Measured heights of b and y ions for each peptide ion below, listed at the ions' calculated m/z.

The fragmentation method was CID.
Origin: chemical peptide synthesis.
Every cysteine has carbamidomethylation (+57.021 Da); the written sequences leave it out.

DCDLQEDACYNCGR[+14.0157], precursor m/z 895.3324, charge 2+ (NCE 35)
276.065	5	b2+
391.092	36	b3+
406.187	22	y3+
457.684	1	y7++
504.176	32	b4+
515.197	3	y8++
520.230	58	y4+
579.719	2	y9++
632.234	24	b5+
643.748	6	y10++
683.293	69	y5+
700.290	10	y11++
757.804	9	y12++
761.277	47	b6+
837.819	7	y13++
843.324	100	y6+
876.304	24	b7+
914.361	52	y7+
947.341	43	b8+
1029.388	77	y8+
1107.372	34	b9+
1158.430	87	y9+
1270.435	31	b10+
1286.489	55	y10+
1384.478	12	b11+
1399.573	8	y11+
1514.600	7	y12+
1544.509	5	b12+
1601.530	4	b13+

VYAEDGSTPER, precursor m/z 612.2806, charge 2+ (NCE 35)
263.139	38	b2+
334.176	17	b3+
401.214	54	y3+
445.696	1	y8++
463.219	19	b4+
481.215	12	y9++
502.262	29	y4+
562.746	18	y10++
578.246	21	b5+
589.294	12	y5+
635.267	5	b6+
646.315	40	y6+
722.299	8	b7+
761.342	53	y7+
823.347	16	b8+
890.385	43	y8+
961.422	100	y9+
1049.442	4	b10+
1124.485	4	y10+

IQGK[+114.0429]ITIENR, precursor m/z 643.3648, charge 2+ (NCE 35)
242.150	18	b2+
289.162	19	y2+
299.171	4	b3+
316.672	2	y5++
418.204	34	y3+
494.283	3	y7++
522.793	26	y8++
531.289	22	y4+
541.309	25	b4+
586.823	51	y9++
632.336	61	y5+
654.393	17	b5+
745.420	60	y6+
755.441	10	b6+
868.525	20	b7+
987.558	7	y7+
997.568	10	b8+
1044.580	100	y8+
1111.611	3	b9+

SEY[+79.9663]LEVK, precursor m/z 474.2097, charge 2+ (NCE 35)
147.113	3	y1+
217.082	24	b2+
246.181	23	y2+
375.224	6	y3+
430.694	4	y6++
460.112	13	b3+
488.308	13	y4+
573.196	6	b4+
702.238	21	b5+
731.338	100	y5+
801.307	6	b6+
860.380	2	y6+

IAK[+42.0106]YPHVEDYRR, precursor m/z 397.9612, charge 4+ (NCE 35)
175.119	3	y1+
185.128	5	b2+
247.645	100	y3++
355.234	4	b3+
412.204	1	y9+++
468.905	60	y10+++
492.585	49	y11+++
518.297	1	b4+
536.270	9	y8++
548.277	42	b9++
617.802	7	y9++